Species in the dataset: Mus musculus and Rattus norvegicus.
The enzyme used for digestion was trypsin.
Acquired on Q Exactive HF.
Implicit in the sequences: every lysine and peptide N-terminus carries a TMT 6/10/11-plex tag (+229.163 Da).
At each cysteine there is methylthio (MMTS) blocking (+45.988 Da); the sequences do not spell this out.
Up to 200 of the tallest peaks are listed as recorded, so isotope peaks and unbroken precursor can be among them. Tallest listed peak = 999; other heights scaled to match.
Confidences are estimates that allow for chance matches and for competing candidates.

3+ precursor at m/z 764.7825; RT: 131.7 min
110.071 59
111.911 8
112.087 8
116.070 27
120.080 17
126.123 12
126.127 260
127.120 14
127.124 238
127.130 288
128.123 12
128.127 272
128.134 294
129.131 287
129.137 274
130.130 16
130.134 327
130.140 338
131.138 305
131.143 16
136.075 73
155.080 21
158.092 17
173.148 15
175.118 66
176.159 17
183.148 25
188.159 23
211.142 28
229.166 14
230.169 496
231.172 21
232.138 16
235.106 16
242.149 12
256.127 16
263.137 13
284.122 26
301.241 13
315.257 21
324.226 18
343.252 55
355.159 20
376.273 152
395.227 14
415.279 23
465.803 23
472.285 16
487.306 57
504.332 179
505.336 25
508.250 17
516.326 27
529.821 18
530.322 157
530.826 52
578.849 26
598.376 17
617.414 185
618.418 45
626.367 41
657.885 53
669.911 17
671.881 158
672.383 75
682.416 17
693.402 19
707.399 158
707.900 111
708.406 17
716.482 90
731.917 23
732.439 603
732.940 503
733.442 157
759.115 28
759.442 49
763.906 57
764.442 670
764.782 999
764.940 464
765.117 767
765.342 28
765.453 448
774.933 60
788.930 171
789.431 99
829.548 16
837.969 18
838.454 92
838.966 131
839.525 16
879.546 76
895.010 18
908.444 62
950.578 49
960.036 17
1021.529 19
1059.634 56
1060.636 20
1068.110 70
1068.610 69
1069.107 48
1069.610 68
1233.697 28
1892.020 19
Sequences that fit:
- LKETEPGEAYVIQK - 99%
Precursor mass error: -3.9 ppm
Matched intensity: 67%
Backbone bonds with an ion: 11 of 13
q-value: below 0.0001
From protein: Microtubule-associated protein 1B (Map1b, P15205)
Location: 860-873
Species: Rattus norvegicus
Precursor neutral mass: 2291.326 Da
Peak annotations: y1 (376.273), y2 (504.332), y3 (617.414), y4 (716.482), y5 (879.546), y6 (950.578), y9 (1233.697), b1 (343.252), b3 (829.548), b3(2+) (415.279), b4(2+) (465.803), b5 (1059.634), b5(2+) (530.322), b6(2+) (578.849), b8(2+) (671.881), b9(2+) (707.399), b10(2+) (788.930), b12(2+) (895.010), y2-NH3 (487.306), a1 (315.257), parent(3+) (764.782), int. PG (155.080), int. AY (235.106), int. IQ (242.149), int. YV (263.137), int. EPG (284.122), int. PGEA (355.159), imm Y (136.075), tag ion (230.169), reporter ion (126.123), reporter ion (126.127), reporter ion (127.120), reporter ion (127.124), reporter ion (127.130), reporter ion (128.123), reporter ion (128.127), reporter ion (128.134), reporter ion (129.131), reporter ion (129.137), reporter ion (130.130), reporter ion (130.134), reporter ion (130.140), reporter ion (131.138), reporter ion (131.143), tag ion M+1 (231.172), y2 M+1 (505.336), b5(2+) M+1 (530.826), y3 M+1 (618.418), b8(2+) M+1 (672.383), b9(2+) M+1 (707.900), b9(2+) M+2 (708.406), parent(3+) M+1 (765.117), parent(3+) M+2 (765.453), b10(2+) M+1 (789.431), b5 M+1 (1060.636)